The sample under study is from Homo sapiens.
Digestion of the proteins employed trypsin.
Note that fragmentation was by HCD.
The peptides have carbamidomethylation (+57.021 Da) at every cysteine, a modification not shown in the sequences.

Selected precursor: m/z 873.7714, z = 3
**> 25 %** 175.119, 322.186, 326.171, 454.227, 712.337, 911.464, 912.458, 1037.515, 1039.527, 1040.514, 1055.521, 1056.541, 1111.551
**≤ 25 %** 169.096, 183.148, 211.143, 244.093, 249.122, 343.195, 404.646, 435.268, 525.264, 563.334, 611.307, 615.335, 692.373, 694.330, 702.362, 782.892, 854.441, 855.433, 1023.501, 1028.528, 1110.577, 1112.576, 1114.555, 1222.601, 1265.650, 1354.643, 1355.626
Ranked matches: {"EFANIHPFVPLDQAQGYQ[Deamidated]QLFR": 0.85, "EFANIHPFVPLDQAQGYQQ[Deamidated]LFR": 0.15}
The peaks do not settle the modification site.
Modifications: deamidation on Q18
Precursor mass error: +0.2 ppm
Bond coverage: 12 of 21
Protein: Glycine dehydrogenase (decarboxylating), mitochondrial (GLDC, P23378)
Protein positions: 575-596
Precursor neutral mass: 2618.292 Da
Residues whose order the peaks leave open: E1-H6, P7-V9, P10-L11, D12-Q13
Peak assignments for the leading candidate:
* 175.119 = y1
* 183.148 = internal PL-CO
* 211.143 = internal PL
* 244.093 = internal DQ
* 249.122 = a2
* 322.186 = y2
* 326.171 = internal PLD
* 435.268 = y3
* 454.227 = internal PLDQ
* 525.264 = internal PLDQA
* 563.334 = y4
* 692.373 = y5
* 694.330 = b6-H2O
* 712.337 = b6
* 782.892 = y13++
* 854.441 = b15++
* 855.433 = y6
* 912.458 = y7
* 1023.501 = y8-NH3
* 1037.515 = b9-H2O
* 1040.514 = y8
* 1055.521 = b9
* 1111.551 = y9
* 1222.601 = y10-NH3
* 1265.650 = b11
* 1354.643 = y11